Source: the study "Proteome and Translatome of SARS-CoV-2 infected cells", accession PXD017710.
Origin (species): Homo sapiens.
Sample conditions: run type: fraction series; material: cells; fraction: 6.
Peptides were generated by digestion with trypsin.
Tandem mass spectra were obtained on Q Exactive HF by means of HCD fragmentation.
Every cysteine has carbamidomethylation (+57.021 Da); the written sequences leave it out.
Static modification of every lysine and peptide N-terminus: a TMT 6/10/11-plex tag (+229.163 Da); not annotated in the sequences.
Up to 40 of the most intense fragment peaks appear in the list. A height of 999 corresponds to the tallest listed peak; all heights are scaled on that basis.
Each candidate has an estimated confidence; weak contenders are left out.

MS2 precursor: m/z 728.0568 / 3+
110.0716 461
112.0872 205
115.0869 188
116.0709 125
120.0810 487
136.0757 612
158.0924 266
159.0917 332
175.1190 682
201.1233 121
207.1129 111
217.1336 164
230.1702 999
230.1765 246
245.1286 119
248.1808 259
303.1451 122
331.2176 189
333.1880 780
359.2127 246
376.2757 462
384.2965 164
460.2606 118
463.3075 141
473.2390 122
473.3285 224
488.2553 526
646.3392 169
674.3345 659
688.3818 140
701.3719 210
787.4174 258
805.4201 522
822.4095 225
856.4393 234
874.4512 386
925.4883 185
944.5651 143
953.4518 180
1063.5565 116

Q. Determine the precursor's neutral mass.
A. 2181.149 Da = 3 × (m/z − 1.00728).

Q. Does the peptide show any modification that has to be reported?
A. Modifications to report: none.

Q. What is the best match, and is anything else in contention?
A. EEWISLAYRPFLDASR
Confidence in the match: 0.99

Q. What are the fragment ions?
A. 175.1190 is y1 | 333.1880 is y3 | 805.4201 is y7 | 359.2127 is b1 | 488.2553 is b2 | 674.3345 is b3 | 787.4174 is b4 | 874.4512 is b5 | 925.4883 is b13^2 | 158.0924 is y1-17 | 856.4393 is b5-18 | 331.2176 is a1 | 460.2606 is a2 | 646.3392 is a3 | 201.1233 is int. IS | 217.1336 is int. PF-28 | 245.1286 is int. PF | 473.2390 is int. PFLD | 112.0872 is imm. R-17 | 120.0810 is imm. F | 136.0757 is imm. Y | 159.0917 is imm. W | 230.1702 is tag ion

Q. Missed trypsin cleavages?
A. It has none.